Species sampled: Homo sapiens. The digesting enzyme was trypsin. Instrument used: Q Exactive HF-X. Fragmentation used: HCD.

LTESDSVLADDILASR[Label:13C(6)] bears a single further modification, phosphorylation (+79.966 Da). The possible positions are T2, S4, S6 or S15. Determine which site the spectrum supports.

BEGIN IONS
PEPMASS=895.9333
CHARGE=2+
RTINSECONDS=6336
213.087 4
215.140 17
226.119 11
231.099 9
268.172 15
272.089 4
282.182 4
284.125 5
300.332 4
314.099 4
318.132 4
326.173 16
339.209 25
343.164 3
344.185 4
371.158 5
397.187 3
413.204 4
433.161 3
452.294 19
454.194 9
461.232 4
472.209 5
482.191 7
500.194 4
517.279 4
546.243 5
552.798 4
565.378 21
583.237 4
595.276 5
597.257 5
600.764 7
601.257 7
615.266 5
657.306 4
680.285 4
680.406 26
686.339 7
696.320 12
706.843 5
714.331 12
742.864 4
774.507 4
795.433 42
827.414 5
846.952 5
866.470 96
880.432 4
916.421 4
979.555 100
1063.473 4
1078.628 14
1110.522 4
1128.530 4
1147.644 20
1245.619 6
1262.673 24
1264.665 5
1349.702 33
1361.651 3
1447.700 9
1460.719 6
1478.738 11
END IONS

b5 at 546.243 and y11 at 1245.619 can be matched with the modification on S6, but not with it on S4. b2 at 215.140, b5 at 546.243 and y11 at 1245.619 can be matched with the modification on S6, but not with it on T2. Ion(s) y7 at 795.433, y8 at 866.470 and y9 at 979.555: match for S6, no match for S15. So it is S6: LTESDS[Phospho]VLADDILASR[Label:13C(6)].

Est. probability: 99%
Peak annotations:
213.087: int(TE-H2O)
215.140: b2
231.099: int(TE)
268.172: y2
318.132: int(TES)
326.173: b3-H2O
339.209: y3
344.185: b3
413.204: b4-H2O
433.161: int(TESD)
452.294: y4
546.243: b5
565.378: y5
615.266: b6-H3PO4
680.406: y6
714.331: b7-H3PO4
795.433: y7
827.414: b8-H3PO4
846.952: precursor-H3PO4++
866.470: y8
979.555: y9
1078.628: y10
1147.644: y11-H3PO4
1245.619: y11
1262.673: y12-H3PO4
1349.702: y13-H3PO4
1478.738: y14-H3PO4